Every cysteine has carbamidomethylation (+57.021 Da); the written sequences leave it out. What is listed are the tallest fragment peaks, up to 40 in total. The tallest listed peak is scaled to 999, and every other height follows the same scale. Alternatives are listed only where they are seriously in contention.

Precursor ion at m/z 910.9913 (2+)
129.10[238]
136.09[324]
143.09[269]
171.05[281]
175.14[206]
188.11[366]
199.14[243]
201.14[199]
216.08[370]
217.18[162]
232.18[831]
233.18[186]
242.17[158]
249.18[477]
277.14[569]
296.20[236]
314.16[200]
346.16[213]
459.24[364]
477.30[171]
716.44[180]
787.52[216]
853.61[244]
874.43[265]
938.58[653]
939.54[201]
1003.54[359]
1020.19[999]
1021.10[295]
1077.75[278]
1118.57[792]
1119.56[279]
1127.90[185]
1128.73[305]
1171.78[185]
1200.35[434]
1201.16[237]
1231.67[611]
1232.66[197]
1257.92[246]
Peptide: YLLSLIDESATVQNVR
Estimated probability: 0.99
Share of listed intensity explained: 35%
Cleavages seen: 9 of 15
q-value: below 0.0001
Source protein: Maltokinase (mak, A0R6D9)
Position in protein: 94-109
Order taken from the database: Y1-L2, L3-S4, T11-V15
Annotated peaks: y1 175.14 | a2 249.18 | b2 277.14 | b4-H2O 459.24 | b4 477.30 | y6 716.44 | y7 787.52 | y8 874.43 | y9 1003.54 | y10 1118.57 | y10 M+1 1119.56 | y11 1231.67 | y11 M+1 1232.66

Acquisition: The sample was prepared from Mycolicibacterium smegmatis. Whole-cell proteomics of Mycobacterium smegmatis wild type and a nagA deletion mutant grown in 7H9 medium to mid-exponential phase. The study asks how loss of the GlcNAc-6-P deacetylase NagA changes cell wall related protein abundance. The sample: material: whole cells; medium: Middlebrook 7H9; time: mid-exponential phase (OD600 0.8); genotype: nagA deletion mutant. Proteolytic enzyme: trypsin. These spectra were measured on Orbitrap Fusion. Fragment m/z values are accurate only to about 0.5.